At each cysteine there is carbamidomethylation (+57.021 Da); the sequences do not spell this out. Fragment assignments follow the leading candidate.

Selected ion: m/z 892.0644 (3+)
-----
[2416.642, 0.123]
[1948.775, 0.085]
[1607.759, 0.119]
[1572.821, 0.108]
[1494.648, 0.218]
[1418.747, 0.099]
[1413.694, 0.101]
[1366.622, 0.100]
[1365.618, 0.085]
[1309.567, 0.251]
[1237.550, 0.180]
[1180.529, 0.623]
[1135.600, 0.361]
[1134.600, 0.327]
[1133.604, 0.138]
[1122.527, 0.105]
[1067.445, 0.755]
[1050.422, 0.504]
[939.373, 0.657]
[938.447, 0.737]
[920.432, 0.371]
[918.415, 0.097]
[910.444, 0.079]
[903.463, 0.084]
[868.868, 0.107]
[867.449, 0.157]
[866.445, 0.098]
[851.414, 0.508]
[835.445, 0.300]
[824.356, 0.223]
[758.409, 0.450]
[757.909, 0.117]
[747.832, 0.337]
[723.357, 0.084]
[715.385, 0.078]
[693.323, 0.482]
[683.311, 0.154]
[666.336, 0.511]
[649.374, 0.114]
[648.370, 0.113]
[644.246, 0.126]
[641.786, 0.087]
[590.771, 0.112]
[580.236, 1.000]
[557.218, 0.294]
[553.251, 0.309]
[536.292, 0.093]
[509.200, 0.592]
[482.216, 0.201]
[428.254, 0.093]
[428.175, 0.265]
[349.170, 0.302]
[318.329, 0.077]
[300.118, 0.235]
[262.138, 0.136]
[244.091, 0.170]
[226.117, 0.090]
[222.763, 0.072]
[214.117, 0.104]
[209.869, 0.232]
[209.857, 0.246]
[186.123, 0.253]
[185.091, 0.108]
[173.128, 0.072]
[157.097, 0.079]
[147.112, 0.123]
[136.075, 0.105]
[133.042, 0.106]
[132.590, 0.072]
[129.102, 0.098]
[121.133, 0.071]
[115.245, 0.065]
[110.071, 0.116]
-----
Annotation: 580.236 (y5) | 1067.445 (y9) | 938.447 (b9) | 1180.529 (y10) | 509.200 (y4) | 666.336 (b6) | 851.414 (b8) | 1050.422 (y9-NH3) | 693.323 (y6) | 920.432 (b9-H2O) | 747.832 (b14^2) | 553.251 (b5) | 349.170 (y3) | 557.218 (internal PSDQE) | 428.175 (internal PSDQ) | 186.123 (a2) | 1309.567 (y11) | 300.118 (internal PSD) | 824.356 (y7) | 1494.648 (b14) | 482.216 (b4) | 1237.550 (b12) | 244.091 (internal DQ) | 683.311 (b13^2) | 262.138 (y2) | 147.112 (y1) | 110.071 (imm. H) | 590.771 (y10^2) | 185.091 (internal SP) | 868.868 (y15^2) | 133.042 (imm. C(cam)) | 1122.527 (b11) | 214.117 (b2) | 1366.622 (b13+i) | 129.102 (y1-H2O) | 1365.618 (b13) | 723.357 (b7) | 157.097 (internal SP-CO)
Rank 1: NVMHALGQSPSDQEIQDMIACSDK
Reliability: confident
Modified residues: only the fixed ones
Calculated monoisotopic mass: 2673.1833 Da
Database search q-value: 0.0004
Order not shown by the fragments: N1-V2, M3-H4, P10-S11, Q16-D17

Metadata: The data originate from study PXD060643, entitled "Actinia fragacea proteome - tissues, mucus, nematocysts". organism=Actinia fragacea. Sample conditions: extract: SDT buffer protein extract, trypsin digest. The proteins underwent trypsin digestion. Which instrument? Q Exactive HF.